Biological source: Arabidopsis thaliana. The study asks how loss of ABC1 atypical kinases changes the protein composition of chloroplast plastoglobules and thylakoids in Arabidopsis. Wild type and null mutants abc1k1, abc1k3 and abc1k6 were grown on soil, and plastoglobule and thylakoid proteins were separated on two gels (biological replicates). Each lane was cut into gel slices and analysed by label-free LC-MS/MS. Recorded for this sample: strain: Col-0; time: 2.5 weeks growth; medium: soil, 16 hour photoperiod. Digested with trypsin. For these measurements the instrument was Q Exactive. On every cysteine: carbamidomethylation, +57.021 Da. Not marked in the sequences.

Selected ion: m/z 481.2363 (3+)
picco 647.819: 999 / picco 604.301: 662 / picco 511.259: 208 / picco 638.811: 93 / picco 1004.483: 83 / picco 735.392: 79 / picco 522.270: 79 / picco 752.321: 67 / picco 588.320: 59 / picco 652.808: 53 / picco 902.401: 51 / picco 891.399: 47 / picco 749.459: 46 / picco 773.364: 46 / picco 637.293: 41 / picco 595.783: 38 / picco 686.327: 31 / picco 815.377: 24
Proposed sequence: FSWLRDDEFAR, probability 0.99
Chemical formula: C66H92N18O19; Calculated mass: 1440.6786 Da; Precursor error: +5.9 ppm; Matched intensity: 88%; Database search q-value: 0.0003; Residues whose order the peaks leave open: L4-R5, E8-R11
Ions assigned: 511.259 [y8++]; 522.270 [y4]; 595.783 [y9-NH3++]; 604.301 [y9++]; 637.293 [y5]; 638.811 [y10-H2O++]; 647.819 [y10++]; 752.321 [y6]; 891.399 [y7-NH3]; 902.401 [b7-H2O]; 1004.483 [y8-NH3]